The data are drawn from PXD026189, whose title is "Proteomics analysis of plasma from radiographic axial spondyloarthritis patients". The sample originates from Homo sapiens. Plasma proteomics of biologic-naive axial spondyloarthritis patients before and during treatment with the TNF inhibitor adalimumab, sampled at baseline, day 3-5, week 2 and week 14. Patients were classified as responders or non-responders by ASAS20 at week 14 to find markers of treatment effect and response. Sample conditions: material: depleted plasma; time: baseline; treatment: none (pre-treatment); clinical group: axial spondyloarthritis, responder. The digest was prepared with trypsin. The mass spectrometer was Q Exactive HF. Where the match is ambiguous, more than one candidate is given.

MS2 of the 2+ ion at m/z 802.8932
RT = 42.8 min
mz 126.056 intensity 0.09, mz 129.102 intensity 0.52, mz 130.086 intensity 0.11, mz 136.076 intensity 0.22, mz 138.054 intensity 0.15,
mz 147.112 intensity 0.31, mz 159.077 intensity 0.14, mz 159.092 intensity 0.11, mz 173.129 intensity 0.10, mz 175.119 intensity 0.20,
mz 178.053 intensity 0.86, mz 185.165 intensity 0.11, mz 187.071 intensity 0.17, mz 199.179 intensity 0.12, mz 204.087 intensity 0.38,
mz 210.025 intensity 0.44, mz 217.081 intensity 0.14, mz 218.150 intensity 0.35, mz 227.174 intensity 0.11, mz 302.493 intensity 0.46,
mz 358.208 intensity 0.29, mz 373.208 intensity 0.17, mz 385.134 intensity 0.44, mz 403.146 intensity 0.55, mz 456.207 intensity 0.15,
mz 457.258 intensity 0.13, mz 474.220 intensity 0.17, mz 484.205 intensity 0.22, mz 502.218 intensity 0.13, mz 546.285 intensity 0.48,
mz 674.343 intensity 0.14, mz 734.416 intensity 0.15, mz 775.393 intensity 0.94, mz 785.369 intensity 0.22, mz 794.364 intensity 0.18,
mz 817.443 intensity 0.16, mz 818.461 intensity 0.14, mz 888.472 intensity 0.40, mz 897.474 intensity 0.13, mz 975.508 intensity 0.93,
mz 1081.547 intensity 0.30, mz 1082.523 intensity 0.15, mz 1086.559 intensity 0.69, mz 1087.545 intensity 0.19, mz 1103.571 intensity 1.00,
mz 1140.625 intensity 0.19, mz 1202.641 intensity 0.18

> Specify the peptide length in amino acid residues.
Its length is 16 residues.

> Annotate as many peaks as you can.
147.112	y(1)
218.150	y(2)
546.285	y(6)
674.343	y(7)
775.393	y(8)
888.472	y(9)
975.508	y(10)
1103.571	y(11)
1202.641	y(12)
187.071	b(2)
403.146	b(4)
502.218	b(5)
129.102	y(1)-H2O
130.086	y(1)-NH3
1086.559	y(11)-NH3
385.134	b(4)-H2O
484.205	b(5)-H2O
159.077	a(2)
474.220	a(5)
794.364	prec-NH3++
217.081	int(DT)

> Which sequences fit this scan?
GEDTVQSLTQGDGVAK
ID confidence: confident
Other possibilities: none found

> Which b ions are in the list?
b2, b4 and b5.

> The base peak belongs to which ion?
That peak, m/z 1103.571, is y(11): the last 11 residues (QSLTQGDGVAK), charge 1+.

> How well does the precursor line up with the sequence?
The calculated m/z is 802.8917, so the error is +1.8 ppm.